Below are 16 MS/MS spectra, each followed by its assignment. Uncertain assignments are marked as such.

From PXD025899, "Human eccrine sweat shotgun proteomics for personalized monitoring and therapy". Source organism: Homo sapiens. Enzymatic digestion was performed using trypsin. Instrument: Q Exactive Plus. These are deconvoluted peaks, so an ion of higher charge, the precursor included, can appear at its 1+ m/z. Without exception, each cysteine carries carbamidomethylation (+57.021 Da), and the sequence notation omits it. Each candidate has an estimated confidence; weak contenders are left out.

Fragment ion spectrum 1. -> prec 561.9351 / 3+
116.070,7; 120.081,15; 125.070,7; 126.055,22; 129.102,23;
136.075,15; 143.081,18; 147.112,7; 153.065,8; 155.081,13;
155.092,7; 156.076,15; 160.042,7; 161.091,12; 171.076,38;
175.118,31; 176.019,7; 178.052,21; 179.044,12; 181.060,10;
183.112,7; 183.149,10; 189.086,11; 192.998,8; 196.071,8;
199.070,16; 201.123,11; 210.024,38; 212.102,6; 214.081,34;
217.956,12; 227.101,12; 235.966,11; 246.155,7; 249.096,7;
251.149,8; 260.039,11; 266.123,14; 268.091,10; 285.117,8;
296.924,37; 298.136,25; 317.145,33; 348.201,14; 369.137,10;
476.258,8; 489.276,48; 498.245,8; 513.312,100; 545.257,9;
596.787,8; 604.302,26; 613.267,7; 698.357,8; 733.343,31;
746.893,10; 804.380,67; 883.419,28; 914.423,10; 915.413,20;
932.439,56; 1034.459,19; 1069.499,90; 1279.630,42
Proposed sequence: ESSTPLHQAEDSQVR
Match probability: 0.99
Specificity: one end was not made by the enzyme; Residues whose order the peaks leave open: E1-T4, P5-L6, S12-V14
Assigned peaks: 175.12 y1; 189.09 a2; 199.07 b2-H2O; 348.20 internal PLH; 476.26 internal PLHQ; 489.28 y4; 604.30 y5; 733.34 y6; 804.38 y7; 914.42 y8-H2O; 915.41 y8-NH3; 932.44 y8; 1069.50 y9; 1279.63 y11

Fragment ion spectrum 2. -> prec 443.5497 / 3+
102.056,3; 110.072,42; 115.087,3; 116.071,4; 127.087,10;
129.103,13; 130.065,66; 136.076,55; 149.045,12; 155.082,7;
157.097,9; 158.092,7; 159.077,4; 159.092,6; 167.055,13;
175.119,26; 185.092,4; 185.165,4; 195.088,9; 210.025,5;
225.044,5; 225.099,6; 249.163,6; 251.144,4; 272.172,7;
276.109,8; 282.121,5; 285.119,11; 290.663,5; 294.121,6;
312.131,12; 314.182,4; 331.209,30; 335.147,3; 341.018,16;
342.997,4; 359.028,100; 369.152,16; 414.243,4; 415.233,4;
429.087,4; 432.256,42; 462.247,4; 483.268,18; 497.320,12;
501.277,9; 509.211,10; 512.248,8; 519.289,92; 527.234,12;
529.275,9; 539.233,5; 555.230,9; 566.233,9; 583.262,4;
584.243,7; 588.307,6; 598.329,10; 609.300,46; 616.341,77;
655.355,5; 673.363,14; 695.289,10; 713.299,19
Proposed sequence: SSHGWTGPSTGVR
Match probability: 0.99
Specificity: one end was not made by the enzyme; Residues whose order the peaks leave open: S1-H3, G11-V12
Assigned peaks: 110.07 imm(H); 127.09 internal GP-CO; 129.10 internal GV-CO; 155.08 internal GP; 157.10 internal GV; 158.09 y1-NH3; 159.08 internal TG; 159.09 imm(W); 175.12 y1; 185.09 internal PS; 195.09 internal HG; 225.10 internal SH; 251.14 y5-H2O++; 282.12 internal SHG; 294.12 b3-H2O; 312.13 b3; 314.18 y3-NH3; 331.21 y3; 369.15 b4; 414.24 y4-H2O; 415.23 y4-NH3; 432.26 y4; 501.28 y5-H2O; 519.29 y5; 527.23 a5; 555.23 b5; 598.33 y6-H2O; 616.34 y6; 655.36 y7-H2O; 673.36 y7; 695.29 b7-H2O; 713.30 b7

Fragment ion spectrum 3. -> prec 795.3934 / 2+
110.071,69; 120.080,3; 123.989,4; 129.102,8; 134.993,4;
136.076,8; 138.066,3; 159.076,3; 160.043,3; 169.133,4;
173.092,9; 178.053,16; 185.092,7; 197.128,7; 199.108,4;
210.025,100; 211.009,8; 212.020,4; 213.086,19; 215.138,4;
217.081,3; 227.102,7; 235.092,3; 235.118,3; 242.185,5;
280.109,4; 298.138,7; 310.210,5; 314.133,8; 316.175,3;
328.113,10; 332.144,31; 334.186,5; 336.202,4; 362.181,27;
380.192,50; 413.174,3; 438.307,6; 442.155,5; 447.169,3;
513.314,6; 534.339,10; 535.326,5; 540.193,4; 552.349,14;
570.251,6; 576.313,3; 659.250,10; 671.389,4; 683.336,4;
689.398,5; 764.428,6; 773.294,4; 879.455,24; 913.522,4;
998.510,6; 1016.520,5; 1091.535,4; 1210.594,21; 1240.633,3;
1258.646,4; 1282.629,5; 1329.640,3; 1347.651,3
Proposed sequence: ELHPVLKNPDDPDT
Match probability: 0.99
Specificity: one end was not made by the enzyme; Residues whose order the peaks leave open: E1-L2, P4-V5, P9-D10, D13-T14
Assigned peaks: 110.07 imm(H); 169.13 internal PV-CO; 185.09 internal PD-CO; 197.13 internal PV; 213.09 internal PD; 215.14 a2; 217.08 y2-H2O; 235.09 y2; 235.12 internal HP; 242.19 internal LK; 310.21 internal PVL; 314.13 y3-H2O; 328.11 internal PDD; 332.14 y3; 334.19 internal HPV; 362.18 b3-H2O; 380.19 b3; 438.31 internal PVLK; 442.16 internal NPDD; 447.17 y4; 540.19 internal PDDPD; 552.35 internal PVLKN; 576.31 b5; 659.25 y6; 671.39 b6-H2O; 689.40 b6; 773.29 y7; 913.52 b8-H2O; 1210.59 y11; 1240.63 b11-H2O; 1258.65 b11; 1329.64 y12-H2O; 1347.65 y12

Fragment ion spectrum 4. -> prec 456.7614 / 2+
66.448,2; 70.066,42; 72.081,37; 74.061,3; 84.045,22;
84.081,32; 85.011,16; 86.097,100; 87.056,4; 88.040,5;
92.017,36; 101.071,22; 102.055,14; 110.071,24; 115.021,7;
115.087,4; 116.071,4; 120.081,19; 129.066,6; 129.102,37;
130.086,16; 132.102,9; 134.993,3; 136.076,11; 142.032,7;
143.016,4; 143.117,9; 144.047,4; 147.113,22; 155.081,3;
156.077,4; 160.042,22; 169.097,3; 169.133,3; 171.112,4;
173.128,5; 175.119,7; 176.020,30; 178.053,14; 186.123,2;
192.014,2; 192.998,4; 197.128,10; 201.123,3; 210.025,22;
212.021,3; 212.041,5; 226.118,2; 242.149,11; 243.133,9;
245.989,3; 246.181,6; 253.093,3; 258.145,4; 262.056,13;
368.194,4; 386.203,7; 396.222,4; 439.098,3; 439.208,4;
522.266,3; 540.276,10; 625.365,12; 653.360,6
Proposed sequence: AGKEPGLQI
Match probability: 0.75
Assigned peaks: 70.07 imm(P); 84.05 imm(E-H2O); 84.08 imm(K-NH3); 86.10 imm(L/I); 101.07 a2; 102.06 imm(E); 129.07 b2; 132.10 y1; 242.15 y2-H2O; 243.13 y2-NH3; 368.19 b4-H2O; 386.20 b4; 396.22 internal PGLQ; 522.27 b6-H2O; 540.28 b6; 625.37 a7; 653.36 b7

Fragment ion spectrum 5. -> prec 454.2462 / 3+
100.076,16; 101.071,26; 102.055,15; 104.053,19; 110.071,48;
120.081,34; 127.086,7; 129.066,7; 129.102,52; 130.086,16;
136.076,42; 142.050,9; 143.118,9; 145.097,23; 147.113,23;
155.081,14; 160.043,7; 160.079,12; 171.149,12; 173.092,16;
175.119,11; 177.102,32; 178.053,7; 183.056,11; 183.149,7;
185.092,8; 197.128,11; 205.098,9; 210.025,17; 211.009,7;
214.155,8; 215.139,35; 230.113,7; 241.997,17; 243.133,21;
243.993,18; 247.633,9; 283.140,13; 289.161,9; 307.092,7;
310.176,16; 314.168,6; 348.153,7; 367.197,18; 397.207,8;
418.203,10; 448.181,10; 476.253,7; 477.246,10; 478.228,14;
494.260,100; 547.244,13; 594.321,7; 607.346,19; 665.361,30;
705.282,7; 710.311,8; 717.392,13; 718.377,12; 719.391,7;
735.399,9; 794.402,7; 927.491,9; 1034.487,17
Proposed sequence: VVKPLNYEENR
Match probability: 0.90
Specificity: one end was not made by the enzyme; Residues whose order the peaks leave open: V1-K3, P4-N6
Assigned peaks: 102.06 imm(E); 136.08 imm(Y); 171.15 a2; 175.12 y1; 289.16 y2; 418.20 y3; 547.24 y4; 710.31 y5; 1034.49 y8

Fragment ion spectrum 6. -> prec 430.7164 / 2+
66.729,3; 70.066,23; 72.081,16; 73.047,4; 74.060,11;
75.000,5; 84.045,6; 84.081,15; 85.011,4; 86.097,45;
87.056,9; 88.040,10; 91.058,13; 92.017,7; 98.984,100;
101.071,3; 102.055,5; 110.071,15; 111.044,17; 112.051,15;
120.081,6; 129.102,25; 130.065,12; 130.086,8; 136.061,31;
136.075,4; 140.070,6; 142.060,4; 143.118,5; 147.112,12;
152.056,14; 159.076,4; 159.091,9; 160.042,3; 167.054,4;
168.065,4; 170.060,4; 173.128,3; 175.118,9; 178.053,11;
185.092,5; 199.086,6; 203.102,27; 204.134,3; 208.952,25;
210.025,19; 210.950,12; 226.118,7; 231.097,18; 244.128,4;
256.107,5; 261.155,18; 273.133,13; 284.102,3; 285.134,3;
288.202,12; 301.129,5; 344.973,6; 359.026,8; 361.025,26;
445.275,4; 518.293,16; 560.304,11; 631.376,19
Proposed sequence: NWDAINK
Match probability: 0.60
Assigned peaks: 84.08 imm(K-NH3); 86.10 imm(L/I); 87.06 a1; 88.04 imm(D); 129.10 y1-H2O; 130.09 y1-NH3; 147.11 y1; 159.09 imm(W); 244.13 y2-NH3; 261.16 y2; 273.13 a2; 284.10 b2-NH3; 301.13 b2; 445.28 y4; 560.30 y5

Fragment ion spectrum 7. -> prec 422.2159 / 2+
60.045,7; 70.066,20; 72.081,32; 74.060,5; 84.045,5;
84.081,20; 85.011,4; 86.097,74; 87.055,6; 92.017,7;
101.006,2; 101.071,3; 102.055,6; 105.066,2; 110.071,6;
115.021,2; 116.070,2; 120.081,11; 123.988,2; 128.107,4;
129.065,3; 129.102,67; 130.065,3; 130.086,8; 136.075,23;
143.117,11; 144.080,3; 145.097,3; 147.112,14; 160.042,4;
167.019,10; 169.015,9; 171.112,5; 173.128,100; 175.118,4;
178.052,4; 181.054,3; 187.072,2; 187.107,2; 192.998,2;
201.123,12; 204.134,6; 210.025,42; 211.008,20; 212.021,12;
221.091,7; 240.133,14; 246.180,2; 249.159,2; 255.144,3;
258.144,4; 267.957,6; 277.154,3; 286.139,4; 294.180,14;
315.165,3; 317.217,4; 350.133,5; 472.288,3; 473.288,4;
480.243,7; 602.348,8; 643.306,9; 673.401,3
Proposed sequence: no confident match

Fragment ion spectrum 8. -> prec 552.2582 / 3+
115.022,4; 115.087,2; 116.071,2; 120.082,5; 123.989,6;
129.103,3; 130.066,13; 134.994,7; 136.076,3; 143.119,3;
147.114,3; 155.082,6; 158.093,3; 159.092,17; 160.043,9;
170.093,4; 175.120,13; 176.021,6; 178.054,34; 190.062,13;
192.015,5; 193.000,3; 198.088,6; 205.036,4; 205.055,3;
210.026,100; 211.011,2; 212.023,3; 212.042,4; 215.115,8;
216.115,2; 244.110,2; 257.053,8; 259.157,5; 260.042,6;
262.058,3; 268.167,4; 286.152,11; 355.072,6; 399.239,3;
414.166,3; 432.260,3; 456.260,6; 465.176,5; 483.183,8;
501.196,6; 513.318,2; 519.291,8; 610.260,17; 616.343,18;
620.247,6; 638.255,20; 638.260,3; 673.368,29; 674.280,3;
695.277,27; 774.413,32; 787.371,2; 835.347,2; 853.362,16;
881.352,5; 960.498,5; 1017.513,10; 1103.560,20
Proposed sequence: QS(-18.01)ESSHGWTGPSTGVR
Match probability: 0.25
Other contenders: QSES(-18.01)SHGWTGPSTGVR (0.25); QSESS(-18.01)HGWTGPSTGVR (0.20); QSE(-18.01)SSHGWTGPSTGVR (0.20)
Assigned peaks (first sequence): 158.09 y1-NH3; 159.09 imm(W); 170.09 a2; 175.12 y1; 198.09 b2; 414.17 b4; 432.26 y4; 483.18 b5-H2O; 501.20 b5; 519.29 y5; 610.26 a6; 616.34 y6; 620.25 b6-H2O; 638.26 b6; 673.37 y7; 695.28 b7; 774.41 y8; 853.36 a8; 881.35 b8; 960.50 y9; 1017.51 y10

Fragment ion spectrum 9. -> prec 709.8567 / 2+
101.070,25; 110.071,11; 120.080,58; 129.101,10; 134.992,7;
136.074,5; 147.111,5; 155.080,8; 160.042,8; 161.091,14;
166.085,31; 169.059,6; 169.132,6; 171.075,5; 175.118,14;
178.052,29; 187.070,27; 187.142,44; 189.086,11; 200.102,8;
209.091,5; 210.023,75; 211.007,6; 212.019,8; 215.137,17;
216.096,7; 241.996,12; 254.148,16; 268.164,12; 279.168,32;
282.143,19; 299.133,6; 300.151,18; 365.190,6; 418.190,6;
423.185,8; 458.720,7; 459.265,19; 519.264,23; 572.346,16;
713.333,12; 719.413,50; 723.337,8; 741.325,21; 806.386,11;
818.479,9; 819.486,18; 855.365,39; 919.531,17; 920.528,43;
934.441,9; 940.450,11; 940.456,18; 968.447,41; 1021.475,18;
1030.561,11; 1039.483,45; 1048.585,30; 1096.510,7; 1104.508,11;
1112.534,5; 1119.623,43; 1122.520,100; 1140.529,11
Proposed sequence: TSQTWHGGIATIF
Match probability: 0.99
Specificity: one end was not made by the enzyme; Residues whose order the peaks leave open: T1-S2, Q3-T4, W5-H6
Assigned peaks: 101.07 imm(Q); 110.07 imm(H); 120.08 imm(F); 161.09 a2; 166.09 y1; 171.08 b2-H2O; 189.09 b2; 279.17 y2; 299.13 b3-H2O; 365.19 internal HGGI; 418.19 b4; 713.33 a6; 741.33 b6; 855.37 b8; 940.46 a9; 968.45 b9; 1021.48 b10-H2O; 1039.48 b10; 1112.53 a11; 1122.52 b11-H2O; 1140.53 b11

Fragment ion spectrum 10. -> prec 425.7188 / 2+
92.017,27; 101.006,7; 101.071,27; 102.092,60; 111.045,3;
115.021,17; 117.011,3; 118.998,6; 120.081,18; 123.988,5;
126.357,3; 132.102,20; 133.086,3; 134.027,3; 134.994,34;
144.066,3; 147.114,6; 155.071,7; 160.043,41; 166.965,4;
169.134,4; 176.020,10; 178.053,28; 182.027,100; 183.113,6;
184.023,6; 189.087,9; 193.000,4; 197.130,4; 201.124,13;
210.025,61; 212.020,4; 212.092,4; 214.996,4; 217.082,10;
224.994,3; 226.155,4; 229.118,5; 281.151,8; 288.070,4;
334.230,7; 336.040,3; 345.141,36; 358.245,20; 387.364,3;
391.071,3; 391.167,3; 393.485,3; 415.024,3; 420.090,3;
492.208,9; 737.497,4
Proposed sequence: unknown

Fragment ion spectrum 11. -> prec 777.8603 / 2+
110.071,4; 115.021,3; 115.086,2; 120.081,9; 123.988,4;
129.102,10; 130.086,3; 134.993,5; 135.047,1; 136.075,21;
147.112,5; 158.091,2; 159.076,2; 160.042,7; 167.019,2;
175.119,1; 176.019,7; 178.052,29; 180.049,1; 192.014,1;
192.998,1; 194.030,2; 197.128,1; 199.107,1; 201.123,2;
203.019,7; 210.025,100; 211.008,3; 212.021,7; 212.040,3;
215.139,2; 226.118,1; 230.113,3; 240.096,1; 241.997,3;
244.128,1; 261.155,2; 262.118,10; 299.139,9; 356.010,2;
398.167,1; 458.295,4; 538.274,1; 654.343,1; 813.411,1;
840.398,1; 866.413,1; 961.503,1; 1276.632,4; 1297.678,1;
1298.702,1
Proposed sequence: YYDGKDYIEFNK
Match probability: 0.55
Assigned peaks: 120.08 imm(F); 129.10 y1-H2O; 130.09 y1-NH3; 136.08 imm(Y); 147.11 y1; 244.13 y2-NH3; 261.16 y2; 299.14 a2; 813.41 y6

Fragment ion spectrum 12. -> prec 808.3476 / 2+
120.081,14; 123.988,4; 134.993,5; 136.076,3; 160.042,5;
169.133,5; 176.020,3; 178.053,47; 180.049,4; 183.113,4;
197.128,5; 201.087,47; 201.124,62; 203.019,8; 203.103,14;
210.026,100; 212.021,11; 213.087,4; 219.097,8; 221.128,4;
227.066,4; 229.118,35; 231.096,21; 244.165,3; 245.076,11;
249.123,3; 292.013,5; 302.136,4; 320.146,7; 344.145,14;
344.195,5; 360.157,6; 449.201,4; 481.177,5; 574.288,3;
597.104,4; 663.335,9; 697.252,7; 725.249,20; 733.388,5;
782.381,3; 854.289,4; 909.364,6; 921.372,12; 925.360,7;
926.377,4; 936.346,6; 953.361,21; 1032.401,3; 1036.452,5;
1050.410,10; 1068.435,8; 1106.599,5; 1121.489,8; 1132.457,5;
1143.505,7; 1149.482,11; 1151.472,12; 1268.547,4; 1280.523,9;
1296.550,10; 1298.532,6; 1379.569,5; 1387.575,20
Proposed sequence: VEDENDNHPVFTEA
Match probability: 0.99
Specificity: one end was not made by the enzyme; Residues whose order the peaks leave open: V1-E2, N5-H8, E13-A14
Assigned peaks: 120.08 imm(F); 169.13 internal PV-CO; 197.13 internal PV; 201.09 y2-H2O; 201.12 a2; 203.10 internal TE-CO; 213.09 internal TE-H2O; 219.10 y2; 221.13 internal FT-CO; 227.07 internal ED-H2O; 229.12 b2; 231.10 internal TE; 245.08 internal ED; 249.12 internal FT; 302.14 y3-H2O; 320.15 y3; 344.15 b3; 344.20 internal PVF; 449.20 y4-H2O; 481.18 internal NDNH; 574.29 internal PVFTE; 663.34 y6; 782.38 y7-H2O; 925.36 a8; 953.36 b8; 1032.40 b9-H2O; 1050.41 b9; 1121.49 a10; 1132.46 b10-NH3; 1143.51 y10; 1149.48 b10; 1268.55 a11; 1296.55 b11; 1387.58 y12

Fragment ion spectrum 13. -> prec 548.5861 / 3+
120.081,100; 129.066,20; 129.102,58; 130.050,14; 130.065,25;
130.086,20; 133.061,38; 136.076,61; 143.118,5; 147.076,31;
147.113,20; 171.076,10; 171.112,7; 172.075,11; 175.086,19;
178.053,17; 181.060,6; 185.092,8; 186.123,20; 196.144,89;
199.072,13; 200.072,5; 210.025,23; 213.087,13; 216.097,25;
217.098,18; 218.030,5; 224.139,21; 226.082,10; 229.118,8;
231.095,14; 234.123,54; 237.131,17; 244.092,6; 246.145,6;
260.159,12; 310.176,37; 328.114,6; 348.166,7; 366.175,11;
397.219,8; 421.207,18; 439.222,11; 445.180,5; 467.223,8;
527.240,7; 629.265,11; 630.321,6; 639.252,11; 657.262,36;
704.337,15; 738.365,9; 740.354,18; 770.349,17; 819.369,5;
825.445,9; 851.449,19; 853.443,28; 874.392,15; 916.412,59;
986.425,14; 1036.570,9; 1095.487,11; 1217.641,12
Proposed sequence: NFTEVHPDYGSHIQ
Match probability: 0.95
Specificity: one end was not made by the enzyme; Residues whose order the peaks leave open: N1-V5, Y9-S11
Assigned peaks: 120.08 imm(F); 129.07 y1-H2O; 130.05 y1-NH3; 136.08 imm(Y); 147.08 y1; 234.12 a2; 260.16 y2; 348.17 internal EVH-H2O; 366.18 internal EVH; 397.22 y3; 445.18 internal YGSH; 467.22 y4-NH3; 527.24 y9++; 657.26 internal PDYGSH; 704.34 y6; 819.37 y7; 916.41 y8

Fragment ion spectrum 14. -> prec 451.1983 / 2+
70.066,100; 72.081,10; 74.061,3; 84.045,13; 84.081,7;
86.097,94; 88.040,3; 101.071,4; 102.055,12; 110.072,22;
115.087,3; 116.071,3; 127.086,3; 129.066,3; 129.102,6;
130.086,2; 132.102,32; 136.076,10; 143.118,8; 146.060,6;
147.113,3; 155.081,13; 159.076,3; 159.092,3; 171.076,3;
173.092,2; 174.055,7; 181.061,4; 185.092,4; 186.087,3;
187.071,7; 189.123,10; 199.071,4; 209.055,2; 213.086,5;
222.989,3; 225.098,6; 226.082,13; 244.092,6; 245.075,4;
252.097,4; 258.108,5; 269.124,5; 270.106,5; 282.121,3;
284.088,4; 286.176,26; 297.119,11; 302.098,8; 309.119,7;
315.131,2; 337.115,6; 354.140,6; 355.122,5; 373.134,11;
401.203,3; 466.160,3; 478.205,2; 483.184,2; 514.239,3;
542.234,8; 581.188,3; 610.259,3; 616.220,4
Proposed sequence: ENAGEDPGL
Match probability: 0.99
Specificity: one end was not made by the enzyme; Residues whose order the peaks leave open: E1-N2, G4-E5
Assigned peaks: 70.07 imm(P); 84.05 imm(E-H2O); 86.10 imm(L/I); 88.04 imm(D); 101.07 internal AG-CO; 102.06 a1; 127.09 internal PG-CO; 129.07 internal AG; 132.10 y1; 155.08 internal PG; 159.08 internal GE-CO; 185.09 internal DP-CO; 186.09 internal NA; 187.07 internal GE; 189.12 y2; 213.09 internal DP; 226.08 b2-H2O; 244.09 b2; 245.08 internal ED; 258.11 internal AGE; 270.11 internal DPG; 284.09 internal GED-H2O; 286.18 y3; 297.12 b3-H2O; 302.10 internal GED; 315.13 b3; 354.14 b4-H2O; 355.12 b4-NH3; 373.13 internal AGED; 401.20 y4; 483.18 b5-H2O; 616.22 b6

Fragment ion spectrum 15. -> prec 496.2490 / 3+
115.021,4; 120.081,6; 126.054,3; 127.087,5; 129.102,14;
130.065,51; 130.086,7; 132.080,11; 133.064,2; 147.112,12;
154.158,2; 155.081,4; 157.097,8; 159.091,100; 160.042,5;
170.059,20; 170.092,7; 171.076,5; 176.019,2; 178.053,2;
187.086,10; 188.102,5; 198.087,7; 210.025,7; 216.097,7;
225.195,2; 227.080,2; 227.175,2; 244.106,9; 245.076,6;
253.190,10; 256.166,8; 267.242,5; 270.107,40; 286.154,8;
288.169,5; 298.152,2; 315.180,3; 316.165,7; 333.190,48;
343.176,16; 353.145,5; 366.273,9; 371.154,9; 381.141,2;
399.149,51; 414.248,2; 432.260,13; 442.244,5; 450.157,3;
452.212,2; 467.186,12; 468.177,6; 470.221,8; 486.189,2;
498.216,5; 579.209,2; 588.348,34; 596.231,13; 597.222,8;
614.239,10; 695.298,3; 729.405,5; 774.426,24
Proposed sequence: QSPGDEVWGVVWK
Match probability: 0.99
Specificity: one end was not made by the enzyme; Residues whose order the peaks leave open: Q1-S2, P3-E6, G9-V10
Assigned peaks: 127.09 internal PG-CO; 129.10 y1-H2O; 130.09 y1-NH3; 147.11 y1; 155.08 internal PG; 157.10 internal GV; 159.09 imm(W); 188.10 a2; 198.09 b2-H2O; 216.10 b2; 244.11 internal WG; 245.08 internal DE; 256.17 internal GVV; 270.11 internal PGD; 286.15 internal VW; 315.18 y2-H2O; 316.17 y2-NH3; 333.19 y2; 343.18 internal VWG; 353.15 b4-NH3; 399.15 internal PGDE; 414.25 y3-H2O; 432.26 y3; 442.24 internal VWGV; 467.19 b5-H2O; 498.22 internal PGDEV; 588.35 y5; 596.23 b6-H2O; 614.24 b6; 695.30 b7-H2O; 774.43 y6

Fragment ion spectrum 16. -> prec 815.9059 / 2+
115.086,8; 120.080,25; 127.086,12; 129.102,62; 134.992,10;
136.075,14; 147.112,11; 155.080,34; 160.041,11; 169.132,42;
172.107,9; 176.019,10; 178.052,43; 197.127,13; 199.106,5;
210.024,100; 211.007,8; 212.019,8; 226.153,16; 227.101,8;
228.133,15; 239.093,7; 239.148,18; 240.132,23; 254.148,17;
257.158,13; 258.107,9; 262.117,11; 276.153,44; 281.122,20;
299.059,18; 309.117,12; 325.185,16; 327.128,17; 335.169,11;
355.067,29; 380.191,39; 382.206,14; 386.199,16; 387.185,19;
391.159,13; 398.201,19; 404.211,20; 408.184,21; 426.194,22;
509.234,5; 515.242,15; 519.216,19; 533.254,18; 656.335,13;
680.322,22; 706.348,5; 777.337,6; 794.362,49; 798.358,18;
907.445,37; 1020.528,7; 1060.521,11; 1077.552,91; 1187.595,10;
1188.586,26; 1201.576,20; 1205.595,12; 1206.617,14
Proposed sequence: GDGPVQGIINFEQKE
Match probability: 0.99
Specificity: one end was not made by the enzyme; Residues whose order the peaks leave open: G1-P4, K14-E15
Assigned peaks: 120.08 imm(F); 254.15 internal GPV; 276.15 y2; 309.12 b4-H2O; 325.19 internal PVQ; 327.13 b4; 382.21 internal GPVQ; 386.20 y3-H2O; 387.19 y3-NH3; 391.16 internal NFE; 398.20 a5; 404.21 y3; 408.18 b5-H2O; 426.19 b5; 515.24 y4-H2O; 519.22 internal NFEQ; 533.25 y4; 680.32 y5; 706.35 b8-H2O; 777.34 y6-NH3; 794.36 y6; 907.45 y7; 1020.53 y8; 1060.52 y9-NH3; 1077.55 y9; 1187.60 y10-H2O; 1188.59 y10-NH3